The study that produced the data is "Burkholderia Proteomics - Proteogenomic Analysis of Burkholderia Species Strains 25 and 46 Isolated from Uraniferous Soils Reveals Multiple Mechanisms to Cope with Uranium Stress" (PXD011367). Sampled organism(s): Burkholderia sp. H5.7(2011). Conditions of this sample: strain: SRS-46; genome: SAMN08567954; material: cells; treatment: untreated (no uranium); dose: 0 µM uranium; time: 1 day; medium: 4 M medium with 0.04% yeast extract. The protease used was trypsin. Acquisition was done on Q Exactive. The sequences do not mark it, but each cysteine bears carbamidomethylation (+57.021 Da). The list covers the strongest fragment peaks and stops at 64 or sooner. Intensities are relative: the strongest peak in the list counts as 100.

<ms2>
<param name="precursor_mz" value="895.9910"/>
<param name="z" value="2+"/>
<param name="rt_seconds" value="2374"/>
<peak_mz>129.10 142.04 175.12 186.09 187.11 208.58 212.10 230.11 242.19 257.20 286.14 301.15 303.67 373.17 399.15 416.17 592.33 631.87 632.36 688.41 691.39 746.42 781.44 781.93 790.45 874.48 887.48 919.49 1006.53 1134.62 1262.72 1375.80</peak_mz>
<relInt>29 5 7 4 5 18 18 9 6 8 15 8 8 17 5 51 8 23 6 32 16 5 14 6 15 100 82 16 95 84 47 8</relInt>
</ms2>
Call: [Carbamyl]-SVADIKKSEVVAQFAR
Confidence: good
Formula: C78H131N23O25
Calculated monoisotopic mass: 1789.9686 Da
Precursor error: -0.7 ppm
From protein: Small ribosomal subunit protein uS15 (rpsO, A0A095G4H4)
Position in protein: 2-17
Precursor neutral mass: 1789.967 Da
Order not shown by the fragments: S1-V2, A12-A15
What each peak is: 175.12 -> y1 | 212.10 -> b2-H2O | 230.11 -> b2 | 242.19 -> IK internal | 257.20 -> KK internal | 286.14 -> VAD internal | 301.15 -> b3 | 416.17 -> b4 | 592.33 -> y5 | 631.87 -> y11 2+ | 688.41 -> y12 2+ | 691.39 -> y6 | 781.44 -> y14 2+ | 790.45 -> y7 | 887.48 -> p-NH3 2+ | 919.49 -> y8 | 1006.53 -> y9 | 1134.62 -> y10 | 1262.72 -> y11 | 1375.80 -> y12